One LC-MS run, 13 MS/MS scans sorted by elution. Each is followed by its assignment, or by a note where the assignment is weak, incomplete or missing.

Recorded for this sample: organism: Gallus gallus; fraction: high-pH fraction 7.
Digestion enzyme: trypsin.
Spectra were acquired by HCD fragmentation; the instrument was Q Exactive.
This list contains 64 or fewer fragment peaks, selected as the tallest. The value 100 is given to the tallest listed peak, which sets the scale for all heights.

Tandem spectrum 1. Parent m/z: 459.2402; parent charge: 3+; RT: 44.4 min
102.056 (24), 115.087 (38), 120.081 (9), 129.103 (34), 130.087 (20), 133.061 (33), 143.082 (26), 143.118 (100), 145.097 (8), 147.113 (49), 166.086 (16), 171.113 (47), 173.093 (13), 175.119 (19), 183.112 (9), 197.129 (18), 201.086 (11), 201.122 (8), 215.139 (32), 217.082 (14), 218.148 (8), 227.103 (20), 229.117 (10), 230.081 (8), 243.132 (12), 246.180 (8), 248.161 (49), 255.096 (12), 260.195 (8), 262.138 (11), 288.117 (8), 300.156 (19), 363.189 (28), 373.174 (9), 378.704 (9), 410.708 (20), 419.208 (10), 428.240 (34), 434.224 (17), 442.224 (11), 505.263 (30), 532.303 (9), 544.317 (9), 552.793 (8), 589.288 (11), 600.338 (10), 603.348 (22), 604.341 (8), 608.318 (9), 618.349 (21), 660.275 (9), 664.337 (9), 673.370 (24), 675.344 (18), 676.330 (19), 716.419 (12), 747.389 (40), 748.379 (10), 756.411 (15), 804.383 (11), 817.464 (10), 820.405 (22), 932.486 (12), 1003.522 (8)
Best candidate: AAETADTIAK(cam)EAK
Assignment confidence: leaning, 65%
Also possible: AAETADTIAKE(cam)AK (doubtful, 5%); anything else (doubtful, 30%)
The fragments leave the site open.
Peak annotations (first sequence): 147.113 is y1 | 218.148 is y2 | 532.303 is y4 | 603.348 is y5 | 716.419 is y6 | 817.464 is y7 | 932.486 is y8 | 1003.522 is y9 | 552.793 is y10 2+ | 143.082 is b2 | 373.174 is b4 | 660.275 is b7 | 129.103 is y1-H2O | 130.087 is y1-NH3 | 201.122 is y2-NH3 | 608.318 is y11-H2O 2+ | 115.087 is a2 | 288.117 is int. TAD | 102.056 is imm(E)

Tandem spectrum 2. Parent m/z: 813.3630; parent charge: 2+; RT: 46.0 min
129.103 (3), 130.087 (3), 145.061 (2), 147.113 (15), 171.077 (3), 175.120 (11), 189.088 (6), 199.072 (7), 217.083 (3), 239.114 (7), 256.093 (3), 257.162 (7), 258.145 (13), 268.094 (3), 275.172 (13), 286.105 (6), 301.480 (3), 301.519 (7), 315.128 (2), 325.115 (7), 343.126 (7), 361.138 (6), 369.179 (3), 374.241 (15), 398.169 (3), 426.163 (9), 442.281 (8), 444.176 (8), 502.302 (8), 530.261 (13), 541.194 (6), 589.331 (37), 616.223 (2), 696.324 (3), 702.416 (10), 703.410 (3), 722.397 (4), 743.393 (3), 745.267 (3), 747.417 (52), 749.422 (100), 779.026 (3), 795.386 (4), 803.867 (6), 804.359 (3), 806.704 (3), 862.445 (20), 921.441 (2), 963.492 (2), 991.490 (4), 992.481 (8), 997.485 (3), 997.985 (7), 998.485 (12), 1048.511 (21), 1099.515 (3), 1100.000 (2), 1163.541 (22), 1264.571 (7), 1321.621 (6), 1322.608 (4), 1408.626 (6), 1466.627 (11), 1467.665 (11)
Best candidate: ESSGTDGEC(cam)ISQVQK at M+1
Assignment confidence: confident, 99%
Chemical formula: C63H105N19O29S
Intensity explained: 44%
Peak annotations: 147.113 is y1 | 275.172 is y2 | 374.241 is y3 | 502.302 is y4 | 589.331 is y5 | 702.416 is y6 | 862.445 is y7 | 991.490 is y8 | 1048.511 is y9 | 1163.541 is y10 | 1321.621 is y12 | 1408.626 is y13 | 217.083 is b2 | 361.138 is b4 | 129.103 is y1-H2O | 130.087 is y1-NH3 | 257.162 is y2-H2O | 258.145 is y2-NH3 | 199.072 is b2-H2O | 286.105 is b3-H2O | 343.126 is b4-H2O | 444.176 is b5-H2O | 616.223 is b7-H2O | 745.267 is b8-H2O | 189.088 is a2 | 803.867 is precursor-H2O 2+ | 804.359 is precursor-NH3 2+ | 145.061 is int. SG

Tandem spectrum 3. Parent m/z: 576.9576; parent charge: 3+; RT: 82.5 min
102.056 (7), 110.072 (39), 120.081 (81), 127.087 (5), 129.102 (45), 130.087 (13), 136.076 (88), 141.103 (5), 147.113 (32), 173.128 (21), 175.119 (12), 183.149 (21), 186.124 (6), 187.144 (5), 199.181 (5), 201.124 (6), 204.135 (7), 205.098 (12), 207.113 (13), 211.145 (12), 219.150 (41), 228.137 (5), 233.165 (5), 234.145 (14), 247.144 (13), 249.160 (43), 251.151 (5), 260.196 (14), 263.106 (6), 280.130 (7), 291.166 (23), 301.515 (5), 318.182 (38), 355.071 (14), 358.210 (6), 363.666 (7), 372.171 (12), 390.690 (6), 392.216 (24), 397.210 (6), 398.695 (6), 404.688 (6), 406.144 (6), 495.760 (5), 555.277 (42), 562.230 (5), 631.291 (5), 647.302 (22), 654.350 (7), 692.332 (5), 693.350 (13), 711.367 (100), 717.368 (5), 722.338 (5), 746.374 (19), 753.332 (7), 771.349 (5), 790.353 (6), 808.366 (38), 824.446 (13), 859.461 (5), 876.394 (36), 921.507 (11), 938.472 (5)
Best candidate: FVEK(cam)C(cam)SPIGVYTSGK
Assignment confidence: tentative, 60%
Also possible: FVE(cam)KC(cam)SPIGVYTSGK (doubtful, 5%); (cam)-FVEKC(cam)SPIGVYTSGK (doubtful, 5%); anything else (doubtful, 30%)
The fragments leave the site open.
Peak annotations (first sequence): 147.113 is y1 | 204.135 is y2 | 291.166 is y3 | 392.216 is y4 | 555.277 is y5 | 654.350 is y6 | 711.367 is y7 | 824.446 is y8 | 921.507 is y9 | 247.144 is b2 | 808.366 is b6 | 404.688 is b6 2+ | 129.102 is y1-H2O | 130.087 is y1-NH3 | 186.124 is y2-H2O | 693.350 is y7-H2O | 495.760 is y10-H2O 2+ | 790.353 is b6-H2O | 219.150 is a2 | 183.149 is int. PI-CO | 211.145 is int. PI | 562.230 is int. EK(cam)C(cam)S | 102.056 is imm(E) | 120.081 is imm(F) | 136.076 is imm(Y)

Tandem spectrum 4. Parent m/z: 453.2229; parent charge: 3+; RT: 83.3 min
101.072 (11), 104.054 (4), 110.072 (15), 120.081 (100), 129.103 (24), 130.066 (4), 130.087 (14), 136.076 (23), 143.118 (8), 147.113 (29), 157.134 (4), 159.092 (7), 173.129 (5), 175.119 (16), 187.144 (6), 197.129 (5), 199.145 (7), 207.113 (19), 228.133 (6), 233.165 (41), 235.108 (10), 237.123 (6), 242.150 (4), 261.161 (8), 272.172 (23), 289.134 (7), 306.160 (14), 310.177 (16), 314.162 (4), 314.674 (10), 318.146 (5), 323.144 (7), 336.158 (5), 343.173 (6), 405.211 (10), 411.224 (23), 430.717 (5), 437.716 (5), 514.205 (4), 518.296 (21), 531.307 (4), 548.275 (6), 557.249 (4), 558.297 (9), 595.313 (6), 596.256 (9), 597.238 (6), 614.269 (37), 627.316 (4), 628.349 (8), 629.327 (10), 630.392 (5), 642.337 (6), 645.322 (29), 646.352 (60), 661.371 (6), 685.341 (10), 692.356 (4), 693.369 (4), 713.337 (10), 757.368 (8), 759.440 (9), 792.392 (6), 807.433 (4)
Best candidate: (cam)-QHFSGVSFTYK
Assignment confidence: tentative, 60%
Also possible: QH(cam)FSGVSFTYK (doubtful, 15%); anything else (doubtful, 25%)
The fragments leave the site open.
Peak annotations (first sequence): 147.113 is y1 | 310.177 is y2 | 411.224 is y3 | 558.297 is y4 | 645.322 is y5 | 323.144 is b2 | 557.249 is b4 | 614.269 is b5 | 713.337 is b6 | 129.103 is y1-H2O | 130.087 is y1-NH3 | 627.316 is y5-H2O | 314.162 is y5-H2O 2+ | 596.256 is b5-H2O | 597.238 is b5-NH3 | 685.341 is a6 | 207.113 is int. FS-CO | 235.108 is int. FS | 318.146 is int. SFT-H2O | 336.158 is int. SFT | 101.072 is imm(Q) | 110.072 is imm(H) | 120.081 is imm(F) | 136.076 is imm(Y)

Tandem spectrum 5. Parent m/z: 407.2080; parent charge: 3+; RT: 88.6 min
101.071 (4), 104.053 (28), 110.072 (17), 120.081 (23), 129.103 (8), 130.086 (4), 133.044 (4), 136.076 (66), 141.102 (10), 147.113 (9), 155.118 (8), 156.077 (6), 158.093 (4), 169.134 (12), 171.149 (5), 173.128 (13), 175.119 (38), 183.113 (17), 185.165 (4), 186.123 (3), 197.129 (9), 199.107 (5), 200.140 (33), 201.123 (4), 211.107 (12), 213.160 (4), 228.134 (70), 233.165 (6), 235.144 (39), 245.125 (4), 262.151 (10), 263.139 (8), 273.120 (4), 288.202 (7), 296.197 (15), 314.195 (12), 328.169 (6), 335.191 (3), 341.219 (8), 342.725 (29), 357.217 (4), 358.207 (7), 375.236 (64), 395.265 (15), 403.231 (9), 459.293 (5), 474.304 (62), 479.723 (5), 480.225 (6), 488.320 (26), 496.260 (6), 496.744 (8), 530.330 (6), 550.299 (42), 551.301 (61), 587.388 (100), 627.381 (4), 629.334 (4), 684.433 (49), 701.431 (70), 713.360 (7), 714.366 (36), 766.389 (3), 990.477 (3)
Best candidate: MEEEGRLLSR
Assignment confidence: leaning, 80%
Also possible: anything else (doubtful, 20%)
Peak annotations: 175.119 is y1 | 262.151 is y2 | 375.236 is y3 | 488.320 is y4 | 158.093 is y1-NH3 | 245.125 is y2-NH3 | 358.207 is y3-NH3 | 104.053 is imm(M)

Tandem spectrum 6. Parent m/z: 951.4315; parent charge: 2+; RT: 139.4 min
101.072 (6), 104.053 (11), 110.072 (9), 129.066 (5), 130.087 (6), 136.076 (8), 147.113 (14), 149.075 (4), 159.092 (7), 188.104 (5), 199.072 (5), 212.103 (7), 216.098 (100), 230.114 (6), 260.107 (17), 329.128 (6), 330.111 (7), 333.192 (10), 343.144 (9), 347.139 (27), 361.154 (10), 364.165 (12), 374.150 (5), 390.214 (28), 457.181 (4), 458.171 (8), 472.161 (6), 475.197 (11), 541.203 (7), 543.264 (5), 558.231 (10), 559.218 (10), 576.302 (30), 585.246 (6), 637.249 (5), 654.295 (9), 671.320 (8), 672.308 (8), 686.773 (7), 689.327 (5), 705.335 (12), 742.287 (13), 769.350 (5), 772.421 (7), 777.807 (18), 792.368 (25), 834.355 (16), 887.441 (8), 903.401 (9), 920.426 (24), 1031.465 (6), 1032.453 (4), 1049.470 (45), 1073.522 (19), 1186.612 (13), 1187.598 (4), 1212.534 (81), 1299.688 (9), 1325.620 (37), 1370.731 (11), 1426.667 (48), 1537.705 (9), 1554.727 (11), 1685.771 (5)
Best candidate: TNMQTLYEQSEWGWK at M+1
Assignment confidence: confident, 99%
Chemical formula: C85H121N21O27S
Intensity explained: 75%
Peak annotations: 147.113 is y1 | 333.192 is y2 | 390.214 is y3 | 705.335 is y5 | 792.368 is y6 | 920.426 is y7 | 1049.470 is y8 | 1212.534 is y9 | 1325.620 is y10 | 1426.667 is y11 | 1554.727 is y12 | 1685.771 is y13 | 216.098 is b2 | 347.139 is b3 | 475.197 is b4 | 689.327 is b6 | 130.087 is y1-NH3 | 903.401 is y7-NH3 | 1031.465 is y8-H2O | 1032.453 is y8-NH3 | 1537.705 is y12-NH3 | 769.350 is y12-NH3 2+ | 199.072 is b2-NH3 | 329.128 is b3-H2O | 330.111 is b3-NH3 | 458.171 is b4-NH3 | 558.231 is b5-H2O | 559.218 is b5-NH3 | 671.320 is b6-H2O | 672.308 is b6-NH3 | 188.104 is a2 | 212.103 is int. QT-H2O | 230.114 is int. QT | 260.107 is int. MQ | 343.144 is int. MQT-H2O | 361.154 is int. MQT | 374.150 is int. NMQ | 101.072 is imm(Q) | 104.053 is imm(M) | 136.076 is imm(Y) | 159.092 is imm(W)

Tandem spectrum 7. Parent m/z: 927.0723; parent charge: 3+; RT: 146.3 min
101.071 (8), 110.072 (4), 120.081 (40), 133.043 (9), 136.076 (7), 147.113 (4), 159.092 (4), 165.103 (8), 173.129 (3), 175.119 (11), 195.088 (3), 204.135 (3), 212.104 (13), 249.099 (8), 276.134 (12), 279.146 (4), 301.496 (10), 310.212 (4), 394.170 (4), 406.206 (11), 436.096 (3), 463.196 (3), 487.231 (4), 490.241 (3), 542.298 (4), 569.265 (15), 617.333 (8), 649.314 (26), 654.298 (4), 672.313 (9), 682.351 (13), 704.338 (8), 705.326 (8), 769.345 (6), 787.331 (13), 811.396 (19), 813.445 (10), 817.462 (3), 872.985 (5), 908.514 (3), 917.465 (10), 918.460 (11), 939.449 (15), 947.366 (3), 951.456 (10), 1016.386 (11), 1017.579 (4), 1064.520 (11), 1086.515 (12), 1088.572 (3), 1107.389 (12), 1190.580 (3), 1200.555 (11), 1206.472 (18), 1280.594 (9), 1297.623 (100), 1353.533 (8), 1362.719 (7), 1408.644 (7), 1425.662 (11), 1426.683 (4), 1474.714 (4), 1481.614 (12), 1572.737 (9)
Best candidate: GHYNTVDC(cam)C(cam)VFQPNFQELYSGSR at M+1
Assignment confidence: confident, 99%
Chemical formula: C120H172N34O39S2
Intensity explained: 72%
Peak annotations: 175.119 is y1 | 406.206 is y4 | 569.265 is y5 | 682.351 is y6 | 811.396 is y7 | 939.449 is y8 | 1086.515 is y9 | 1200.555 is y10 | 1297.623 is y11 | 649.314 is y11 2+ | 1425.662 is y12 | 1572.737 is y13 | 195.088 is b2 | 672.313 is b6 | 787.331 is b7 | 394.170 is b7 2+ | 947.366 is b8 | 1107.389 is b9 | 1206.472 is b10 | 1353.533 is b11 | 1481.614 is b12 | 276.134 is y5-H2O 2+ | 1280.594 is y11-NH3 | 1408.644 is y12-NH3 | 704.338 is y12-H2O 2+ | 654.298 is b6-H2O | 212.104 is int. PN | 436.096 is int. DC(cam)C(cam) | 487.231 is int. FQPN | 101.071 is imm(Q) | 110.072 is imm(H) | 120.081 is imm(F) | 133.043 is imm(C(cam)) | 136.076 is imm(Y)

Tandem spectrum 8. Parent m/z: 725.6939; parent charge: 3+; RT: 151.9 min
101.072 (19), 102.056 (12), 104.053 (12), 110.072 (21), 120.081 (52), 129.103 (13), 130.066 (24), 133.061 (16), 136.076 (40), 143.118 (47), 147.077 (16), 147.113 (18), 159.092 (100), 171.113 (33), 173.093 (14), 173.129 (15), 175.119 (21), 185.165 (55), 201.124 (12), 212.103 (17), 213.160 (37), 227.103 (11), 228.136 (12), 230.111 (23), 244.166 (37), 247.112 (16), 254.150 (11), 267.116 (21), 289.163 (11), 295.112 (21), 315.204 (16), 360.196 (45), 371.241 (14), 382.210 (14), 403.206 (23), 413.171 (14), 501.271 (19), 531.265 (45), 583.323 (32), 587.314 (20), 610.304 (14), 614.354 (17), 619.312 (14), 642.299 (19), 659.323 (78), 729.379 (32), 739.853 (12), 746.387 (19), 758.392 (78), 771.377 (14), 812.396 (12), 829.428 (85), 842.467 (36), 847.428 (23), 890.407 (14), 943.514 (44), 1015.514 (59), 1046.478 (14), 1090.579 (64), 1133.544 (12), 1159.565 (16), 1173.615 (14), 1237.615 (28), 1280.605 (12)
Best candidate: GLTQFSPEEGIWAVQQNGGR at M+1
Assignment confidence: confident, 99%
Chemical formula: C95H144N28O31
Intensity explained: 47%
Peak annotations: 175.119 is y1 | 289.163 is y3 | 403.206 is y4 | 531.265 is y5 | 659.323 is y6 | 758.392 is y7 | 829.428 is y8 | 1015.514 is y9 | 171.113 is b2 | 1046.478 is b10 | 1159.565 is b11 | 642.299 is y6-NH3 | 812.396 is y8-NH3 | 254.150 is b3-H2O | 382.210 is b4-H2O | 143.118 is a2 | 244.166 is a3 | 227.103 is int. PE | 228.136 is int. VQ | 101.072 is imm(Q) | 102.056 is imm(E) | 120.081 is imm(F) | 159.092 is imm(W)

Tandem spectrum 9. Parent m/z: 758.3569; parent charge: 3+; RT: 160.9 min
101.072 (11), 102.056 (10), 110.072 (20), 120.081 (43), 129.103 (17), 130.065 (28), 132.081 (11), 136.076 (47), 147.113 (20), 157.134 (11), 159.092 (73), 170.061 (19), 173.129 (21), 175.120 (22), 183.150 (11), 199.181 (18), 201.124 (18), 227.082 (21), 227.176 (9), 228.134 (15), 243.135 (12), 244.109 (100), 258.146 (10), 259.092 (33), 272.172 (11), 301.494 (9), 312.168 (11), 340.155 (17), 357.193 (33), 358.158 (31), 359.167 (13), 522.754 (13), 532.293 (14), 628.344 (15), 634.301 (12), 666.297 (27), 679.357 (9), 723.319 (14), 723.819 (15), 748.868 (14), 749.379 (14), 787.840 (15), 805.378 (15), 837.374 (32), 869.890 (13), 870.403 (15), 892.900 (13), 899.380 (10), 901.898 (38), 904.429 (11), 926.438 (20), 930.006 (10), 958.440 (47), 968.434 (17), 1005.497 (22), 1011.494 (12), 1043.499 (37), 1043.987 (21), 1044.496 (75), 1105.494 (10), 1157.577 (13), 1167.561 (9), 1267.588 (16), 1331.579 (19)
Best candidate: WGIIEVENPEHC(cam)EFPM(ox)LR at M+1
Assignment confidence: confident, 99%
Chemical formula: C101H150N26O30S2
Intensity explained: 54%
Peak annotations: 175.120 is y1 | 532.293 is y4 | 679.357 is y5 | 968.434 is y7 | 1105.494 is y8 | 1331.579 is y10 | 666.297 is y10 2+ | 723.319 is y11 2+ | 787.840 is y12 2+ | 837.374 is y13 2+ | 901.898 is y14 2+ | 958.440 is y15 2+ | 1043.499 is y17 2+ | 244.109 is b2 | 357.193 is b3 | 1167.561 is b10 | 1267.588 is y10-CH4SO | 634.301 is y10-CH4SO 2+ | 805.378 is y13-CH4SO 2+ | 892.900 is y14-H2O 2+ | 926.438 is y15-CH4SO 2+ | 1011.494 is y17-CH4SO 2+ | 723.819 is b12-H2O 2+ | 199.181 is int. II-CO | 227.176 is int. II | 243.135 is int. IE | 102.056 is imm(E) | 110.072 is imm(H) | 120.081 is imm(F) | 159.092 is imm(W)

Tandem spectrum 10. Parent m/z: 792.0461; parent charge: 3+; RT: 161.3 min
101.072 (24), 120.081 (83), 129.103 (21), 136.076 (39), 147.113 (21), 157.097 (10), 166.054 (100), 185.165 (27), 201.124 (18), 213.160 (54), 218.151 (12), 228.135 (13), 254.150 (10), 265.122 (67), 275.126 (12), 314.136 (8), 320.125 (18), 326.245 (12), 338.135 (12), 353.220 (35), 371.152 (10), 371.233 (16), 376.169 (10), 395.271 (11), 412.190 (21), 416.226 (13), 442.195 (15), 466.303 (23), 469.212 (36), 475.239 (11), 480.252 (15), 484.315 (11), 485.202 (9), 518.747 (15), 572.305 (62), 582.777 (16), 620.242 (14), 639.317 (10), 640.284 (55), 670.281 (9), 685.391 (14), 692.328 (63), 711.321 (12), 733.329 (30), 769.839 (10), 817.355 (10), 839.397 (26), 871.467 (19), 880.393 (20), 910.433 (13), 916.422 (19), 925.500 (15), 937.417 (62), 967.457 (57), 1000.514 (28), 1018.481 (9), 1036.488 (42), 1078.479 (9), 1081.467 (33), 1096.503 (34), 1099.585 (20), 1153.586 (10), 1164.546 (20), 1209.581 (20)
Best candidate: HHTEDIFGVQLEGAFPDTMTK at M+1
Assignment confidence: confident, 99%
Chemical formula: C105H157N27O34S
Intensity explained: 45%
Peak annotations: 147.113 is y1 | 480.252 is y4 | 692.328 is y6 | 839.397 is y7 | 910.433 is y8 | 967.457 is y9 | 1096.503 is y10 | 1209.581 is y11 | 275.126 is b2 | 376.169 is b3 | 620.242 is b5 | 733.329 is b6 | 880.393 is b7 | 937.417 is b8 | 469.212 is b8 2+ | 1036.488 is b9 | 518.747 is b9 2+ | 1164.546 is b10 | 582.777 is b10 2+ | 639.317 is b11 2+ | 129.103 is y1-H2O | 1078.479 is y10-H2O | 1018.481 is b9-H2O | 157.097 is int. GV | 228.135 is int. VQ | 314.136 is int. PDT | 101.072 is imm(Q) | 120.081 is imm(F)

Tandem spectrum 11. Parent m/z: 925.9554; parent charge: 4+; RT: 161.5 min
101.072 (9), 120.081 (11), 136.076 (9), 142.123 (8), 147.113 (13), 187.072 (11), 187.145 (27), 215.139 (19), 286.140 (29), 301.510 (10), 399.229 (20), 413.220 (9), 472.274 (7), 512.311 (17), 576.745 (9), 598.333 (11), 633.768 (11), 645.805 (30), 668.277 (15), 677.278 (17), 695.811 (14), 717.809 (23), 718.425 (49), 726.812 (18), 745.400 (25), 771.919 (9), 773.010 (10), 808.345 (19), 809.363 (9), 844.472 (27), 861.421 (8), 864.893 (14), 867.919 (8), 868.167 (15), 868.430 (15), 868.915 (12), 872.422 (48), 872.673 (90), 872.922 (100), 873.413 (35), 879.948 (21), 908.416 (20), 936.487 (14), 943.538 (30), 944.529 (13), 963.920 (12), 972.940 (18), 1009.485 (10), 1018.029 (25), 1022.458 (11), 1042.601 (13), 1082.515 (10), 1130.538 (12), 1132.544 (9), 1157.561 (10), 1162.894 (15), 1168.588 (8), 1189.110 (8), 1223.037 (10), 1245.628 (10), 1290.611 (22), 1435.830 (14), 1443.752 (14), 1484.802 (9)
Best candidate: LTPPTLEEMGHC(cam)NSVYLSEVGDTQVVVFK(cam)HEK
Assignment confidence: doubtful, 35%
Also possible: anything else (leaning, 65%)
Peak annotations: 147.113 is y1 | 413.220 is y3 | 598.333 is y4 | 745.400 is y5 | 844.472 is y6 | 943.538 is y7 | 472.274 is y7 2+ | 1042.601 is y8 | 1443.752 is y12 | 771.919 is y13 2+ | 879.948 is y15 2+ | 936.487 is y16 2+ | 1018.029 is y17 2+ | 1130.538 is y29 3+ | 1162.894 is y30 3+ | 872.422 is y30 4+ | 215.139 is b2 | 187.145 is a2 | 286.140 is int. EVG | 101.072 is imm(Q) | 120.081 is imm(F) | 136.076 is imm(Y) | 872.673 is y30 4+ iso1 | 872.922 is y30 4+ iso2

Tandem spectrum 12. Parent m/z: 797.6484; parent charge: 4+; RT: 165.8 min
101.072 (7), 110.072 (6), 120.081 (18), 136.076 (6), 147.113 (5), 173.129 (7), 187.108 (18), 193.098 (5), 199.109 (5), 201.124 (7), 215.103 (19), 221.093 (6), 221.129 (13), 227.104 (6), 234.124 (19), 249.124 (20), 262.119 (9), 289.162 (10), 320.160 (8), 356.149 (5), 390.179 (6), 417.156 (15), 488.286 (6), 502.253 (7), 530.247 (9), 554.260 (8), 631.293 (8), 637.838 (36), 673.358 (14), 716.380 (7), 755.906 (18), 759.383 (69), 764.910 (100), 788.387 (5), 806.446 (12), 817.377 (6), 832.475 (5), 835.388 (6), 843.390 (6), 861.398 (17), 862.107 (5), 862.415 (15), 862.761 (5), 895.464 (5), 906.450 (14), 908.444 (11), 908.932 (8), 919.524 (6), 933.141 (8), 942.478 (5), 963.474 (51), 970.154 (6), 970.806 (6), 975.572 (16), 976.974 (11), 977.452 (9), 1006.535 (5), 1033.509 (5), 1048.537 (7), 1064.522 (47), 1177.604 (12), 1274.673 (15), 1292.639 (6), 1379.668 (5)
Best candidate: NFQNVEYLLIHGTADDNVHFQNSAQIAK at M+1
Assignment confidence: leaning, 80%
Also possible: anything else (doubtful, 20%)
Peak annotations: 147.113 is y1 | 1006.535 is y9 | 908.444 is y17 2+ | 976.974 is y18 2+ | 1033.509 is y19 2+ | 1292.639 is y23 2+ | 862.107 is y23 3+ | 933.141 is y25 3+ | 262.119 is b2 | 390.179 is b3 | 201.124 is y2-NH3 | 234.124 is a2 | 101.072 is imm(Q) | 110.072 is imm(H) | 120.081 is imm(F) | 136.076 is imm(Y)

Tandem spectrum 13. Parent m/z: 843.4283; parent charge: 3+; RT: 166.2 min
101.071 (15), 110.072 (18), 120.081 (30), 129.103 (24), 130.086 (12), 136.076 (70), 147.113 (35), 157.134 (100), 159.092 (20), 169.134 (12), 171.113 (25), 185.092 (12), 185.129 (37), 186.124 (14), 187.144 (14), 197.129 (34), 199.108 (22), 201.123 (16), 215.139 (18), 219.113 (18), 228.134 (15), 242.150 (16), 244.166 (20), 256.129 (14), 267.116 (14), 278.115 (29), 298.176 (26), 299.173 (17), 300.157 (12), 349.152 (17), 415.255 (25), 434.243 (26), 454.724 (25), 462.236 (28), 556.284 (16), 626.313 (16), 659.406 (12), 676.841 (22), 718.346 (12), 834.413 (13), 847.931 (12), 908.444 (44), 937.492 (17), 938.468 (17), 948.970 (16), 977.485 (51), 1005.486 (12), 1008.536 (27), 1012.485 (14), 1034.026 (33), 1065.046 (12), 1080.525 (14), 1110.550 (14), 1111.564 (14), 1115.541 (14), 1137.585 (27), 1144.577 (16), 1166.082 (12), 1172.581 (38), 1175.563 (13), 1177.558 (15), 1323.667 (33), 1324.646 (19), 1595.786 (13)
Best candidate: ALGGYLGSDVSK(cam)WEAYDATQLVK
Assignment confidence: leaning, 70%
Also possible: anything else (doubtful, 30%)
Peak annotations: 147.113 is y1 | 244.166 is y4 2+ | 659.406 is y6 | 937.492 is y8 | 1008.536 is y9 | 1137.585 is y10 | 1323.667 is y11 | 847.931 is y14 2+ | 948.970 is y16 2+ | 977.485 is y17 2+ | 1034.026 is y18 2+ | 1115.541 is y19 2+ | 1172.581 is y21 2+ | 185.129 is b2 | 242.150 is b3 | 299.173 is b4 | 462.236 is b5 | 834.413 is b9 | 129.103 is y1-H2O | 130.086 is y1-NH3 | 1012.485 is b19-H2O 2+ | 157.134 is a2 | 434.243 is a5 | 171.113 is int. LG | 228.134 is int. LGG | 278.115 is int. GGY | 101.071 is imm(Q) | 136.076 is imm(Y) | 159.092 is imm(W)